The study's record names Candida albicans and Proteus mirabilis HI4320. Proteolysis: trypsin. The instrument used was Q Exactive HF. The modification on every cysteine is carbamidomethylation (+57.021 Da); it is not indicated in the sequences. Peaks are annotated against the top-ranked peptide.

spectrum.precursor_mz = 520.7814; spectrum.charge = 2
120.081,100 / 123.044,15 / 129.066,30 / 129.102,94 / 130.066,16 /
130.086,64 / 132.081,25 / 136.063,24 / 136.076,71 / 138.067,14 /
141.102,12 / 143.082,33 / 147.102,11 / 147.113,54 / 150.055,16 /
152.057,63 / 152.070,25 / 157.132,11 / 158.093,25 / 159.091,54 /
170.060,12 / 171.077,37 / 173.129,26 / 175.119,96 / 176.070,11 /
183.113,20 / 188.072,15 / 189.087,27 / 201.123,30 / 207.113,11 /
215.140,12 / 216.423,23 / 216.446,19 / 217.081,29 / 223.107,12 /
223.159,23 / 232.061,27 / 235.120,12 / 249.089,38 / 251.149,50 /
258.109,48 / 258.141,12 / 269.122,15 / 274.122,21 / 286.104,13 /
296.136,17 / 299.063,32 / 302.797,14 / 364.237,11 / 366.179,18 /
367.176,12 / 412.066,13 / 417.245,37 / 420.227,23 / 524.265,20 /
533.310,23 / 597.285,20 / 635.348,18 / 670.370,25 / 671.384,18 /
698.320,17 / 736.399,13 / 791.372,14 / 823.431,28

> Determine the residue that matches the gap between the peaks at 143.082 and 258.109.
Delta = 115.027; match: aspartate (D) (residue mass 115.027).

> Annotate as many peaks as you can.
y(1) +K	147.11
y(3) +CI	420.23
y(4) +L	533.31
y(5) +H	670.37
b(2) +AA	143.08
b(3) +D	258.11
y(1)-H2O	129.10
y(1)-NH3	130.09

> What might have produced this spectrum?
#1 AADIHLCIK (confidence 99%)